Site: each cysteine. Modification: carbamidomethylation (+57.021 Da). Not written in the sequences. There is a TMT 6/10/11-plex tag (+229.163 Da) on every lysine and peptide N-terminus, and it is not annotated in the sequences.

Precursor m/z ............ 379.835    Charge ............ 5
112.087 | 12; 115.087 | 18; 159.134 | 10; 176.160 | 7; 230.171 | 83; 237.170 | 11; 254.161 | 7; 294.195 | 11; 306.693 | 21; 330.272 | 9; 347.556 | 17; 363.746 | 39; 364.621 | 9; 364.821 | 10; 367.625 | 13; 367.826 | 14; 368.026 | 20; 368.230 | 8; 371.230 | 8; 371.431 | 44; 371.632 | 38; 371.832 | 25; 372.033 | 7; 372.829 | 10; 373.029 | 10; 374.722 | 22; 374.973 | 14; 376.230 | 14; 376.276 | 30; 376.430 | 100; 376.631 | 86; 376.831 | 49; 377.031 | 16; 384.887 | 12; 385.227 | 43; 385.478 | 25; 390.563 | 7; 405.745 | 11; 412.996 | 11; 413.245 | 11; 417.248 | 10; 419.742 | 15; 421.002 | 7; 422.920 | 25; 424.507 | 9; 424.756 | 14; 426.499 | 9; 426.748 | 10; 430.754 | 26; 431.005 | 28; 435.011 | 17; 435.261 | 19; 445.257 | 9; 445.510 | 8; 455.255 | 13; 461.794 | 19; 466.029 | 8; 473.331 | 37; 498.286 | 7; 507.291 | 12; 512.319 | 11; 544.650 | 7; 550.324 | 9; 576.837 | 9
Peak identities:
y1 +K	376.276
y2 +P	473.331
y2(2+)	237.170
y4(2+) +PR	363.746
y7(3+) +TGR	347.556
b7(2+)	507.291
b8(3+) +R	390.563
b9(3+) +P	422.920
y6-NH3(2+)	461.794
y7-NH3(2+)	512.319
b3-NH3(2+)	306.693
b5-NH3(2+)	419.742
b7-H2O(2+)	498.286
prec-H2O(5+)	376.230
prec-NH3(5+)	376.430
imm(R-NH3)	112.087
cleaved tag	230.171
prec-NH3(5+) isotope	376.631
prec-NH3(5+) 2nd isotope	376.831
prec-NH3(5+) 3rd isotope	377.031
Assignment: RSRPETGRPRPK (confidence 95%)
PTMs: only the fixed ones | Molecular formula: C75[13C]8H145N27[15N]2O21 | Monoisotopic mass: 1894.1379 Da | Share of listed intensity explained: 49% | Bonds covered: 6 of 11 | Neutral mass: 1894.139 Da

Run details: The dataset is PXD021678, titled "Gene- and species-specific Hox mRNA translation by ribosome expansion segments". Origin (species): Mus musculus. The sample: strain: C3H/10T1/2; material: cell lysate; extract: 4xS1m aptamer RNA pulldown, RNase A eluate. The digestion used trypsin. Spectra were recorded on LTQ Orbitrap Elite using HCD fragmentation.